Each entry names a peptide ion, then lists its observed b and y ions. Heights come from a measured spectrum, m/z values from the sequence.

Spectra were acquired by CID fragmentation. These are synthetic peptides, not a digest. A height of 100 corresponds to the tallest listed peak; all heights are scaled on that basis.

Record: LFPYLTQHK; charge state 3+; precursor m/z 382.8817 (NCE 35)
147.113 2 y1+
206.619 1 y3++
257.143 1 y4++
261.160 100 b2+
284.172 1 y2+
313.685 1 y5++
358.213 1 b3+
395.216 3 y6++
412.230 1 y3+
500.766 1 b8++
513.278 4 y4+
521.276 2 b4+
626.362 7 y5+
634.360 1 b5+
735.408 1 b6+
789.425 1 y6+

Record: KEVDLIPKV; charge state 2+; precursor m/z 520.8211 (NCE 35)
246.181 6 y2+
258.145 3 b2+
293.166 1 b5++
343.234 72 y3+
349.708 1 b6++
357.213 3 b3+
392.252 1 y7++
398.234 1 b7++
456.318 6 y4+
472.240 17 b4+
569.402 12 y5+
585.324 5 b5+
684.429 6 y6+
698.408 100 b6+
783.497 13 y7+
795.461 5 b7+
912.540 23 y8+
923.556 3 b8+

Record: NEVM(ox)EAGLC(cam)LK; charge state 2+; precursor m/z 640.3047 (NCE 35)
244.093 34 b2+
260.197 10 y2+
331.189 2 y6++
343.161 36 b3+
420.228 46 y3+
469.228 9 y8++
490.197 20 b4+
518.762 62 y9++
533.312 16 y4+
583.283 9 y10++
590.333 70 y5+
619.239 31 b5+
661.370 37 y6+
690.276 23 b6+
747.298 5 b7+
790.413 48 y7+
860.382 25 b8+
937.448 100 y8+
1020.412 11 b9+
1036.517 86 y9+
1133.497 21 b10+
1165.559 1 y10+